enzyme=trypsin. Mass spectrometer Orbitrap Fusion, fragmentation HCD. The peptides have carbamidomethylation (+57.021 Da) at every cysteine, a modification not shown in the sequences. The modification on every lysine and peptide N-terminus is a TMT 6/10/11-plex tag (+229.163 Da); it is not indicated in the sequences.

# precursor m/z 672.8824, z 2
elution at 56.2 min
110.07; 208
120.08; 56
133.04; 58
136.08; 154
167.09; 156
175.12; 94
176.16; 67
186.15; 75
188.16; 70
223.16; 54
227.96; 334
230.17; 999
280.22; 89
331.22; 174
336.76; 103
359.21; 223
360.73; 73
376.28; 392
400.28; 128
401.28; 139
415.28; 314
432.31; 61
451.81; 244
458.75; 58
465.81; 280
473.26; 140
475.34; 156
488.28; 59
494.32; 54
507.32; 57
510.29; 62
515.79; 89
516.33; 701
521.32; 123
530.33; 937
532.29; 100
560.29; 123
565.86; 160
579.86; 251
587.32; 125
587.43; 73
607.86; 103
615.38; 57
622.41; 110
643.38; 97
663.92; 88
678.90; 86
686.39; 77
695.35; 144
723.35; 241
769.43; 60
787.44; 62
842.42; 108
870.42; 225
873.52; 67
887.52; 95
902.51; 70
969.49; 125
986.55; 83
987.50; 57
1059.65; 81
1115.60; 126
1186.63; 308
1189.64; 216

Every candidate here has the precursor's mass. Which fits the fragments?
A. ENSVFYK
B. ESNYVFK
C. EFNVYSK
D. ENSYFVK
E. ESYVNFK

(D)
Matched b and y ion counts: 6 for A, 7 for B, 4 for C, 10 for D and 4 for E.

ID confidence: firm, 99%
Fragment assignments: cleaved tag = 230.17; y1 = 376.28; b4 = 723.35; b5 = 870.42; b1 = 359.21; a1 = 331.22; y2 = 475.34; imm Y = 136.08; a4 = 695.35; b2 = 473.26; b6 = 969.49; b3 = 560.29; y3 = 622.41; a5 = 842.42; a3 = 532.29; y6 = 986.55; imm F = 120.08